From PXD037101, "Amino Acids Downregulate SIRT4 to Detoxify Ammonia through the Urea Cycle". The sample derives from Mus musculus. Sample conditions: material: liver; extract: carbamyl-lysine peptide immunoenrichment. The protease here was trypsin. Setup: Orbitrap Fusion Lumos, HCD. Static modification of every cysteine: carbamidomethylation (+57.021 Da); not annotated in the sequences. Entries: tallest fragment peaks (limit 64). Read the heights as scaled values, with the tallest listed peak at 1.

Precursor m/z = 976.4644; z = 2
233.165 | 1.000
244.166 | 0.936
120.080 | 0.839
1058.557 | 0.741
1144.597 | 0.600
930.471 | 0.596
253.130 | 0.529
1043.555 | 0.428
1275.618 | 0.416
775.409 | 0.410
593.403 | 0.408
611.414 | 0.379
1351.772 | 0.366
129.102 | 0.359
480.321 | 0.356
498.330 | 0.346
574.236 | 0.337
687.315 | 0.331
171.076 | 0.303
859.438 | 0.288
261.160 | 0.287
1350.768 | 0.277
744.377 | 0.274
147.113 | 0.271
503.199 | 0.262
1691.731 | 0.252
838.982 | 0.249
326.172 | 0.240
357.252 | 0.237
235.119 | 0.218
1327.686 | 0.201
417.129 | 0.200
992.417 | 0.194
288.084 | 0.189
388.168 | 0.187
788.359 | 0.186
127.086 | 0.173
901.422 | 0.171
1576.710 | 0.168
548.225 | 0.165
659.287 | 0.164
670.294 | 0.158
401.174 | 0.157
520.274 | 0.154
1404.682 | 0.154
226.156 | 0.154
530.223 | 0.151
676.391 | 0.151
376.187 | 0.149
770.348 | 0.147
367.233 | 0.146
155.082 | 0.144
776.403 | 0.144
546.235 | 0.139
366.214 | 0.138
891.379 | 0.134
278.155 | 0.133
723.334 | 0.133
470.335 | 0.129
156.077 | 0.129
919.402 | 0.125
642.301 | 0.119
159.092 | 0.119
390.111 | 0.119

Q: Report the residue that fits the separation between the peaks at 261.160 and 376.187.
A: The match is aspartate (D): gap 115.027, residue mass 115.027.

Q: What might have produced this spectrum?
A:
* FLDGDEMTLADCNLLPK, 0.99

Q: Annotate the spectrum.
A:
233.165,a2
244.166,y2
120.080,imm F
1144.597,y10
930.471,y8
1043.555,y9
129.102,y1-H2O
859.438,y7
261.160,b2
147.113,y1
1691.731,y15
357.252,y3
288.084,internal DGD
1576.710,y14
548.225,b5
1404.682,y12
226.156,y2-H2O
530.223,b5-H2O
376.187,b3
470.335,y4
390.111,internal DCN

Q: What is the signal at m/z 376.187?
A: mz=376.187; ion=b3; description=the first 3 residues (FLD), charge 1+

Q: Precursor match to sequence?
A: Theoretical m/z 976.4606; mass error +3.9 ppm.

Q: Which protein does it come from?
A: Chloride intracellular channel protein 4 (Clic4, Q9QYB1), residues 178 to 194.

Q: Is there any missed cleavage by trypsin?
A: No.